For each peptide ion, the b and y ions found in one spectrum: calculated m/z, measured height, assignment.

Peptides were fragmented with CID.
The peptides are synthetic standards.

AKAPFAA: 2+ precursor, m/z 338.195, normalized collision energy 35
    {161.092, 15%} <y2>
    {200.139, 52%} <b2>
    {271.176, 5%} <b3>
    {293.671, 38%} <b6^2>
    {308.160, 3%} <y3>
    {368.229, 3%} <b4>
    {405.213, 11%} <y4>
    {476.250, 100%} <y5>
    {515.298, 30%} <b5>
    {586.335, 95%} <b6>
    {604.345, 4%} <y6>

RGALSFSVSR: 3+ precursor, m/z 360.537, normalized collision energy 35
    {175.119, 46%} <y1>
    {181.113, 4%} <y3^2>
    {199.629, 4%} <b4^2>
    {224.629, 33%} <y4^2>
    {243.145, 8%} <b5^2>
    {262.151, 38%} <y2>
    {298.164, 42%} <y5^2>
    {316.679, 17%} <b6^2>
    {341.680, 42%} <y6^2>
    {398.251, 25%} <b4>
    {409.730, 25%} <b8^2>
    {448.251, 100%} <y4>
    {453.246, 17%} <b9^2>
    {485.283, 58%} <b5>
    {595.320, 8%} <y5>
    {632.352, 46%} <b6>
    {719.383, 8%} <b7>

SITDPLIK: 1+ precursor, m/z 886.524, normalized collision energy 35
    {260.197, 3%} <y2>
    {373.281, 2%} <y3>
    {417.198, 3%} <b4>
    {470.334, 100%} <y4>
    {514.251, 3%} <b5>
    {585.361, 4%} <y5>
    {627.335, 22%} <b6>
    {686.408, 10%} <y6>
    {740.419, 37%} <b7>

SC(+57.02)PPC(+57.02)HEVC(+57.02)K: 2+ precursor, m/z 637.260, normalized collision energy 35
    {248.070, 4%} <b2>
    {307.143, 1%} <y2>
    {465.202, 2%} <y7^2>
    {513.728, 100%} <y8^2>
    {593.744, 2%} <y9^2>
    {672.313, 1%} <y5>
    {929.397, 4%} <y7>
    {967.376, 1%} <b8>
    {1026.450, 21%} <y8>
    {1127.407, 1%} <b9>

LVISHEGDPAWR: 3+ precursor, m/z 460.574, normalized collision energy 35
    {213.160, 8%} <b2>
    {265.148, 5%} <y4^2>
    {426.217, 4%} <b8^2>
    {484.223, 2%} <y8^2>
    {527.739, 5%} <y9^2>
    {529.288, 5%} <y4>
    {584.281, 100%} <y10^2>
    {633.815, 5%} <y11^2>
    {851.426, 2%} <b8>

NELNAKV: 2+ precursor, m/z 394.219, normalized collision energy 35
    {118.086, 4%} <y1>
    {216.134, 16%} <y4^2>
    {244.093, 45%} <b2>
    {246.181, 5%} <y2>
    {317.218, 7%} <y3>
    {335.680, 10%} <b6^2>
    {337.198, 2%} <y6^2>
    {357.177, 16%} <b3>
    {431.261, 27%} <y4>
    {471.220, 3%} <b4>
    {542.257, 8%} <b5>
    {544.345, 100%} <y5>
    {670.352, 14%} <b6>
    {673.388, 4%} <y6>

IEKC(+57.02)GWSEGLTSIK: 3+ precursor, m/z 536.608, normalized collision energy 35
    {243.134, 9%} <b2>
    {347.229, 3%} <y3>
    {374.216, 8%} <y7^2>
    {387.684, 7%} <b6^2>
    {417.732, 6%} <y8^2>
    {431.200, 4%} <b7^2>
    {448.277, 7%} <y4>
    {495.721, 9%} <b8^2>
    {510.772, 2%} <y9^2>
    {561.361, 4%} <y5>
    {580.774, 2%} <b10^2>
    {618.382, 32%} <y6>
    {619.298, 14%} <y11^2>
    {674.814, 10%} <b12^2>
    {683.345, 100%} <y12^2>
    {731.356, 7%} <b13^2>
    {747.425, 44%} <y7>
    {774.360, 6%} <b6>
    {834.457, 14%} <y8>
    {861.392, 2%} <b7>
    {1237.588, 1%} <y11>

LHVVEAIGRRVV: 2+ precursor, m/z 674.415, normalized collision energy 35
    {251.150, 65%} <b2>
    {350.219, 63%} <b3>
    {373.256, 13%} <y3>
    {385.753, 3%} <y7^2>
    {410.240, 3%} <b8^2>
    {449.287, 12%} <b4>
    {450.275, 4%} <y8^2>
    {488.290, 5%} <b9^2>
    {499.809, 12%} <y9^2>
    {529.357, 5%} <y4>
    {549.343, 22%} <y10^2>
    {566.341, 100%} <b10^2>
    {578.330, 35%} <b5>
    {586.378, 7%} <y5>
    {615.875, 61%} <b11^2>
    {617.873, 26%} <y11^2>
    {649.367, 17%} <b6>
    {699.462, 4%} <y6>
    {762.451, 16%} <b7>
    {770.500, 55%} <y7>
    {819.472, 5%} <b8>
    {899.542, 10%} <y8>
    {975.573, 12%} <b9>
    {998.611, 12%} <y9>
    {1097.679, 9%} <y10>